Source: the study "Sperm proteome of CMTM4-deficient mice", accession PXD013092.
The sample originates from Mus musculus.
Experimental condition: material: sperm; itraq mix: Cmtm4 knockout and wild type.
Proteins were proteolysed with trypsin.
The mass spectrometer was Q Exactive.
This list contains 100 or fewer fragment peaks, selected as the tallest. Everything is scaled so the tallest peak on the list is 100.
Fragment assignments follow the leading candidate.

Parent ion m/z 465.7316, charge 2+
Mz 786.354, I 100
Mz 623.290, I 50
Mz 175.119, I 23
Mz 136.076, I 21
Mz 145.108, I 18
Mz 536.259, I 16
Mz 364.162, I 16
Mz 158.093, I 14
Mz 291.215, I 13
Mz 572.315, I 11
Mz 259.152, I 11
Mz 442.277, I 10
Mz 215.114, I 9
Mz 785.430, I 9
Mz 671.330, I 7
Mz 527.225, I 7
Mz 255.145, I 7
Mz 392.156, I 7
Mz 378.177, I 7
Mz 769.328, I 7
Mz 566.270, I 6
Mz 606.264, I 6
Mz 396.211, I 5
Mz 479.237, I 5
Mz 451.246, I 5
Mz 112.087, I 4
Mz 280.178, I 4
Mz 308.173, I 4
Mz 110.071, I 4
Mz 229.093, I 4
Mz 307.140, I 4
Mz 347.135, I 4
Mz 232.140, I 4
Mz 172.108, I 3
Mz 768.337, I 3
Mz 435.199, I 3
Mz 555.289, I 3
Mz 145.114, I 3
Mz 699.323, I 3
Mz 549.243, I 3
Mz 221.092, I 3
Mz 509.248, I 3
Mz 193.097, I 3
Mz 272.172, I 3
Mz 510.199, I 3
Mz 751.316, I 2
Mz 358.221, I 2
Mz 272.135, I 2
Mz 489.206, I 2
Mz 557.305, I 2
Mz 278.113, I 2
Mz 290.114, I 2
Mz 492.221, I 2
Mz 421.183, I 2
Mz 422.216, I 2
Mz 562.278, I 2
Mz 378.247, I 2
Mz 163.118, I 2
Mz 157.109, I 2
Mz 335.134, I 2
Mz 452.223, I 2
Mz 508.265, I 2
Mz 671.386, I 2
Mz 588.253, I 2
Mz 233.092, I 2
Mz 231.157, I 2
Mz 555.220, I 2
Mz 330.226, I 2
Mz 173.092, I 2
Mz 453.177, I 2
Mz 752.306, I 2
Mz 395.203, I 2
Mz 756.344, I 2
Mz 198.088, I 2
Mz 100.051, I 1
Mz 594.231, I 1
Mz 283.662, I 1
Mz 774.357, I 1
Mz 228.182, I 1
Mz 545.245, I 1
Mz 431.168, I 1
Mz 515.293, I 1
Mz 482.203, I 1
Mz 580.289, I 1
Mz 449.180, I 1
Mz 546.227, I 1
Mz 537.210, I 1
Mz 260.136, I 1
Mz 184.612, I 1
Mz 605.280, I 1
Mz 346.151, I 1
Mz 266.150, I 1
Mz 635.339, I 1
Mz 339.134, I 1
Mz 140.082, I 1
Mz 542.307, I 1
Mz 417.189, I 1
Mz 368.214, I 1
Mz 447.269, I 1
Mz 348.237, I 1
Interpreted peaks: 175.119: y1 +R | 232.140: y2 +G | 395.203: y3 +Y | 452.223: y4 +G | 509.248: y5 +G | 566.270: y6 +G | 623.290: y7 +G | 308.173: b1 +[+144.1021]-Y | 422.216: b3 +GG | 479.237: b4 +G | 536.259: b5 +G | 699.323: b6 +Y | 756.344: b7 +G | 157.109: y1-H2O | 158.093: y1-NH3 | 215.114: y2-NH3 | 378.177: y3-NH3 | 435.199: y4-NH3 | 492.221: y5-NH3 | 549.243: y6-NH3 | 606.264: y7-NH3 | 280.178: a1 | 451.246: a4 | 508.265: a5 | 671.330: a6 | 229.093: int(GGGG) | 278.113: int(GGY) | 335.134: int(GGGY) | 112.087: R-NH3 immonium | 136.076: Y immonium | 145.108: cleaved tag
Proposed sequence: [+144.1021]-YGGGGYGR, 0.99
Mass error: +1.0 ppm
Matched intensity: 43%
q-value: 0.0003
Species: Mus musculus
Residues whose order the peaks leave open: none